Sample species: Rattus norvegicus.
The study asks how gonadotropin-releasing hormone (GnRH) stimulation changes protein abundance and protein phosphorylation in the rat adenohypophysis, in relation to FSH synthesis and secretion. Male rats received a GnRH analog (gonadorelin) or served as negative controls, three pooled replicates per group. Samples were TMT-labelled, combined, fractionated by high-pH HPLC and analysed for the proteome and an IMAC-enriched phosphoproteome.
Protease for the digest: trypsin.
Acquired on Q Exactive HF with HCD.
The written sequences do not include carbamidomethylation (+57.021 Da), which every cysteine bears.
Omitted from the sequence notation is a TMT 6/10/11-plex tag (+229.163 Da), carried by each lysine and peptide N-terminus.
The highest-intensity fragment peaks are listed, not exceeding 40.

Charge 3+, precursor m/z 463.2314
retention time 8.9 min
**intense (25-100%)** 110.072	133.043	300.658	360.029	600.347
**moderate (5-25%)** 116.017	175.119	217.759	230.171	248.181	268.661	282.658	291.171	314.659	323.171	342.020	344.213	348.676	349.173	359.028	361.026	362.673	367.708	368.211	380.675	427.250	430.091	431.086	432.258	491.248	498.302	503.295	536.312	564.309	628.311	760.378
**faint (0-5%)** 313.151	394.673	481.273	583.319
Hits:
1. NM(ox)HCPASGIR [almost certain]
Mods: oxidation on M2 | Chemical formula: C53[13C]4H95N18[15N]O17S2 | Theoretical neutral mass: 1386.6699 Da | Explained intensity: 53% | Cleavages seen: 7 of 9 | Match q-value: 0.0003 | Protein: SPRY domain-containing protein 7 (Spryd7, Q5M7T2) | Location: 147-156 | Organism: Rattus norvegicus | Order not shown by the fragments: S7-I9
Interpreted peaks:
110.072,immonium H
133.043,immonium C(cam)
175.119,y1
230.171,cleaved tag
313.151,int(PASG)
314.659,b3^2+
344.213,b1
394.673,b4^2+
427.250,b2-CH4SO
432.258,y4
491.248,b2
503.295,y5
564.309,b3-CH4SO
583.319,y6-NH3
600.347,y6
628.311,b3
760.378,y7